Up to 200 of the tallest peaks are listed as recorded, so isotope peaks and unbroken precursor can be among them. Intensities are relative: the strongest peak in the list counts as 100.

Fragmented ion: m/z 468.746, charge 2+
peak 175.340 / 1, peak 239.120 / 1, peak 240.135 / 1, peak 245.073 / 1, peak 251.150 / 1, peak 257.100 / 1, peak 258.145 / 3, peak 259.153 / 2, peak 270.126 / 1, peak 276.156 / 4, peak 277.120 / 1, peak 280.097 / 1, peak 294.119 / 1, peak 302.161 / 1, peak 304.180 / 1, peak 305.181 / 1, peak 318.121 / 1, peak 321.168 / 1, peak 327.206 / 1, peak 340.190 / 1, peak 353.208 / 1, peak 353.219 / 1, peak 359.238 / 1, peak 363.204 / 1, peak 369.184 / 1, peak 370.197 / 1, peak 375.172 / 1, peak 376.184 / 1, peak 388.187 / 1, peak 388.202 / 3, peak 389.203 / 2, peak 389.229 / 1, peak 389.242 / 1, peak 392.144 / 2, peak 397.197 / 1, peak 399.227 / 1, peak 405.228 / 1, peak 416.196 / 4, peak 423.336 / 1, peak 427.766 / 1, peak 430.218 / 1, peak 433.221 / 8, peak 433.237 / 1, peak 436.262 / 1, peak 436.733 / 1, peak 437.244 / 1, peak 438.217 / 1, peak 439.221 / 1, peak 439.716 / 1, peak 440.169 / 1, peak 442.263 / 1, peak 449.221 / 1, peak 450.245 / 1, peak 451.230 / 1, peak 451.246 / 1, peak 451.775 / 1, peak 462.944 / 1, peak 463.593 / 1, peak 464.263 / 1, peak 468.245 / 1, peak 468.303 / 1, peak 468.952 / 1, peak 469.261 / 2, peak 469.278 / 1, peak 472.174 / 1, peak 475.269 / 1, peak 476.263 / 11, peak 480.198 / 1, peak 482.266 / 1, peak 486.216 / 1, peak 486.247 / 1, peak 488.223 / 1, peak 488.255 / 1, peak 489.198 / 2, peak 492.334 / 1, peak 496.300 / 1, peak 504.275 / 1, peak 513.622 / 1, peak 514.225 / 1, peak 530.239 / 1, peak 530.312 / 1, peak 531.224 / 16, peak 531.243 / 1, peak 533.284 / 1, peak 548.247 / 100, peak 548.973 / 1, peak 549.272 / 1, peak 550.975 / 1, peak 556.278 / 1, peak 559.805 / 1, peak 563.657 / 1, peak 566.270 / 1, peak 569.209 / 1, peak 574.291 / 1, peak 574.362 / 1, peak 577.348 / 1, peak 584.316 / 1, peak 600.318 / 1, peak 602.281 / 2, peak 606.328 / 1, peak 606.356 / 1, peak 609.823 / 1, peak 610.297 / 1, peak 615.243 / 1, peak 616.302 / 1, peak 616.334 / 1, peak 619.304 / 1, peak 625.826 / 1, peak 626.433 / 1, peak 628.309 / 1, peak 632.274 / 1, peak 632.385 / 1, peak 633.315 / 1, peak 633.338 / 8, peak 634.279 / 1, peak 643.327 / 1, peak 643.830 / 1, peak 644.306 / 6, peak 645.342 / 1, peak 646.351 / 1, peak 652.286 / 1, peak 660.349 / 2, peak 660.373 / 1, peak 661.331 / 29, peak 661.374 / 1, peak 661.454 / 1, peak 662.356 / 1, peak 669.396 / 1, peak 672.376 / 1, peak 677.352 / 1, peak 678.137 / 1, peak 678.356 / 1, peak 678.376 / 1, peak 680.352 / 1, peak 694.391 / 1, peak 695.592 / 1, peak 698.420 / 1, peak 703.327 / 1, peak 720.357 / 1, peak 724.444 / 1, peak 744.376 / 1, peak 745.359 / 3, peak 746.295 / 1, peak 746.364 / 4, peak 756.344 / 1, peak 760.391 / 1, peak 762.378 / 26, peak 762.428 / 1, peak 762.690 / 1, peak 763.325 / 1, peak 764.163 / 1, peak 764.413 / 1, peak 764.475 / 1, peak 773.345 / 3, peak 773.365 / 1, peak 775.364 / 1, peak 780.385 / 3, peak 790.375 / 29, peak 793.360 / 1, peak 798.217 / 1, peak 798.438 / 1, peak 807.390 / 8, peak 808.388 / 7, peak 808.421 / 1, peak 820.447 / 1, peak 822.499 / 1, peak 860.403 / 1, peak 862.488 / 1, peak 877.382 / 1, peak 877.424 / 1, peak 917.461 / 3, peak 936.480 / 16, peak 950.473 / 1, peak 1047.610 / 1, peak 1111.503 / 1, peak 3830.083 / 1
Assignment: RFEDLEK, 95%
Molecular formula: C41H65N11O14
Calculated mass: 935.4712 Da
Bonds covered: 6 of 6
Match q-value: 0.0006
Neutral mass: 935.477 Da
Residues the ladder does not order: none
Assigned peaks: y2 276.156, y3 389.242, y4 504.275, y5 633.315, y6 780.385, b2 304.180, b3 433.221, b4 548.247, b5 661.331, b6 790.375, y2-H2O 258.145, y6-H2O 762.378, b3-NH3 416.196, b4-H2O 530.239, b4-NH3 531.224, b5-H2O 643.327, b5-NH3 644.306, b6-NH3 773.345, a3 405.228, a5 633.338, precursor 936.480, internal-FE 277.120, b2 M+1 305.181

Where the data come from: Sample: Adineta vaga. Conditions of this sample: material: whole animal soluble protein extract. enzyme=trypsin. Tandem mass spectra were obtained on timsTOF Pro.